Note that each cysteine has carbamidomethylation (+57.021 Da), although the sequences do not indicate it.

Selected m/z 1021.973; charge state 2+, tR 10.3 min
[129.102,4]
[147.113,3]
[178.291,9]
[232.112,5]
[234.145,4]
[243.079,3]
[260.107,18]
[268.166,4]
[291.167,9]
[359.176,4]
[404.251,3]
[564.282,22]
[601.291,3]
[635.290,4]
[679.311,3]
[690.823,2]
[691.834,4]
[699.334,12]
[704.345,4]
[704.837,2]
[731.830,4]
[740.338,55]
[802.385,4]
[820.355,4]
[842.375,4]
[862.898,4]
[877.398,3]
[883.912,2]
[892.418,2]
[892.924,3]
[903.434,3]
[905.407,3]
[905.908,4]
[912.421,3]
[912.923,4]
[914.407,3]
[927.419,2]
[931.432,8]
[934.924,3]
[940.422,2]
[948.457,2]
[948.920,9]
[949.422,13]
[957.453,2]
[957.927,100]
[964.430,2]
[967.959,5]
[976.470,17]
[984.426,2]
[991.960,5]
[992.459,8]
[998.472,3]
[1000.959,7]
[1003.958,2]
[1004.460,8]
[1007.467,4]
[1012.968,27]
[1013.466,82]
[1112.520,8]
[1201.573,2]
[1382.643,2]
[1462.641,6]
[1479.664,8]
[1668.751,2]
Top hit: VCVSAERENRYDCLGSK, 99%
PTMs: only the fixed ones
Formula: C82H135N27O30S2
Calculated mass: 2041.9310 Da
Share of listed intensity explained: 61%
From protein: Outer dense fiber protein 1 (Odf1, Q61999)
Taxon: Mus musculus
Peak labels:
147.113  y1
234.145  y2
291.167  y3
404.251  y4
564.282  y5
679.311  y6
842.375  y7
998.472  y8
1112.520  y9
699.334  y11++
892.418  y15++
260.107  b2
359.176  b3
802.385  b7
931.432  b8
1201.573  b10
601.291  b10++
1479.664  b12
740.338  b12++
820.355  b13++
905.407  b15++
948.920  b16++
129.102  y1-H2O
690.823  y11-NH3++
883.912  y15-NH3++
914.407  b8-NH3
1462.641  b12-NH3
731.830  b12-NH3++
232.112  a2
903.434  a8
1012.968  parent-H2O++
1013.466  parent-NH3++
892.924  y15++ iso1
905.908  b15++ iso1
949.422  b16++ iso1

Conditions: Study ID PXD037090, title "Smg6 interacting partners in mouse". Material from Mus musculus was analysed. The protease used was trypsin. Tandem mass spectra were obtained on LTQ Orbitrap Elite by means of HCD fragmentation.